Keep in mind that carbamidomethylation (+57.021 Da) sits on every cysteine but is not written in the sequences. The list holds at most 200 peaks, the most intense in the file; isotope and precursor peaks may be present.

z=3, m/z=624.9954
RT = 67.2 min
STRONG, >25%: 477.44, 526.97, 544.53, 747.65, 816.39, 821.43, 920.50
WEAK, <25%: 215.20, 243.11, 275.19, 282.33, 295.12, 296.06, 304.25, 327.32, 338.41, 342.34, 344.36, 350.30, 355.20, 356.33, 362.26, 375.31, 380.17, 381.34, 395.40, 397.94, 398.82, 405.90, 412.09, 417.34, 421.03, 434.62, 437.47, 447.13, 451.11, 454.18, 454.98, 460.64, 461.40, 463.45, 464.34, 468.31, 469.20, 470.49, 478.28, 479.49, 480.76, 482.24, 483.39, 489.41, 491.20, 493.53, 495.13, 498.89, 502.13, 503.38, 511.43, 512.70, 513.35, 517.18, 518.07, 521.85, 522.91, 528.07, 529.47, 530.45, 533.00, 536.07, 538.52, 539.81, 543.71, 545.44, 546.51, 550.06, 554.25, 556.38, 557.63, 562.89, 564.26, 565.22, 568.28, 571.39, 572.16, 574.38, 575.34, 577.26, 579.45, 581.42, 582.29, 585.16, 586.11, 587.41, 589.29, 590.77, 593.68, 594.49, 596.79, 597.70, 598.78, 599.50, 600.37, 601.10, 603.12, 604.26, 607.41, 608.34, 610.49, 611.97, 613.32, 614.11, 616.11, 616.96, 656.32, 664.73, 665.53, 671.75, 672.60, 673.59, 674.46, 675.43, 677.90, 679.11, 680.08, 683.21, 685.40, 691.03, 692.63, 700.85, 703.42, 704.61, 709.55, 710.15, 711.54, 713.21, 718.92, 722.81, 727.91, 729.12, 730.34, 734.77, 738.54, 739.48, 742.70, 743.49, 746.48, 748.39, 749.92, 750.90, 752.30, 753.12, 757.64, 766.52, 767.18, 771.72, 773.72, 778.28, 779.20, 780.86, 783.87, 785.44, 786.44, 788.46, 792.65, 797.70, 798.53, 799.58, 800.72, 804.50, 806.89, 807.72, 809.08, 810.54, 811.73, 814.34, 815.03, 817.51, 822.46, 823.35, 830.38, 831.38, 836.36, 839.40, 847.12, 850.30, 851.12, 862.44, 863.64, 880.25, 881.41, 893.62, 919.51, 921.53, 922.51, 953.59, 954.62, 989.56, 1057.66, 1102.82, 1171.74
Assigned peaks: y2 (304.25) | y3 (417.34) | y5 (674.46) | y6 (821.43) | y7 (920.50) | y8^2 (529.47) | y11^2 (679.11) | y12^2 (747.65) | y13^3 (544.53) | b2 (243.11) | b3 (380.17) | b4 (517.18) | b6 (703.42) | b8 (953.59) | b8^2 (477.44) | b9^2 (526.97) | b12^2 (729.12) | y12-18^2 (738.54) | y13-18^3 (538.52) | y14-18^3 (581.42) | b7 or y13^2 (816.39) | b3 isotope (381.34) | y5 isotope (675.43) | y6 isotope (822.46) | y7 isotope (921.53) | b8 isotope (954.62)
Best candidate: IEHHSVLHVFEQLER 99%
PTMs: none
Monoisotopic mass: 1871.9642 Da
Precursor error: +0.1 ppm
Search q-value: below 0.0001
Protein match: cysteine desulfurase (NWMN_1524, A0A0H3KD37)
Organism: Staphylococcus aureus
Observed mass: 1871.964 Da

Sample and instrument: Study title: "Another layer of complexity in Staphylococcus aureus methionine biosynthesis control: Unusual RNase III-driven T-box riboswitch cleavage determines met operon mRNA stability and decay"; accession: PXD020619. Origin (species): Staphylococcus aureus subsp. aureus str. Newman. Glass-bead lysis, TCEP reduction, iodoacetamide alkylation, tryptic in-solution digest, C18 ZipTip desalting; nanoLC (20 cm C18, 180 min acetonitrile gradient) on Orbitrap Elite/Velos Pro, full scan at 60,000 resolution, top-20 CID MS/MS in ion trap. Recorded for this sample: strain: Newman; material: cells; medium: chemically defined medium without methionine; treatment: methionine addition after methionine deprivation; dose: 10 mM methionine; time: 240 min after methionine addition; method: Orbitrap Elite, label-free. The protease here was trypsin. Fragmentation = CID. Fragments were measured at unit resolution, so match them within 0.5 m/z.